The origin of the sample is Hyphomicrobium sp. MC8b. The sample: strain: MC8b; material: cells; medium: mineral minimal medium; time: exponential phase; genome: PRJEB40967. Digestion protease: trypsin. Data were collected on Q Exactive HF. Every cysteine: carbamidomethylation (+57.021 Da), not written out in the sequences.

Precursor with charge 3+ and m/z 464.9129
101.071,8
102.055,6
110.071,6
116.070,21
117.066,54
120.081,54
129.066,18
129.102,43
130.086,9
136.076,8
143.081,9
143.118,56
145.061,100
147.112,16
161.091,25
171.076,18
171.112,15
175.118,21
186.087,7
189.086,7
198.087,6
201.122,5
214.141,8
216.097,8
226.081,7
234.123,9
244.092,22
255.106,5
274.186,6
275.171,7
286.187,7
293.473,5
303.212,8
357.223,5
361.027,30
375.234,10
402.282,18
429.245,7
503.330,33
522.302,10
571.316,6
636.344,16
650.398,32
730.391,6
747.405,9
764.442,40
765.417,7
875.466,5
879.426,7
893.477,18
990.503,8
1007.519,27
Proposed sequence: SGAGINENFTVRK, probability 50% or SGAGLNENFTVRK, probability 50%
Mass alone cannot separate the I and L versions.
Neutral mass: 1391.717 Da
Annotation (first sequence): {"147.112": "y1", "303.212": "y2", "402.282": "y3", "503.330": "y4", "650.398": "y5", "764.442": "y6", "893.477": "y7", "1007.519": "y8", "145.061": "b2", "216.097": "b3", "129.102": "y1-H2O", "130.086": "y1-NH3", "286.187": "y2-NH3", "747.405": "y6-NH3", "875.466": "y7-H2O", "990.503": "y8-NH3", "198.087": "b3-H2O", "255.106": "b4-H2O", "117.066": "a2", "101.071": "int(GA-CO)", "129.066": "int(GA)", "143.118": "int(GI-CO)", "171.112": "int(GI)", "186.087": "int(GAG)", "201.122": "int(TV)", "226.081": "int(NE-H2O)", "244.092": "int(NE)", "357.223": "int(TVR)", "102.055": "E immonium", "120.081": "F immonium"}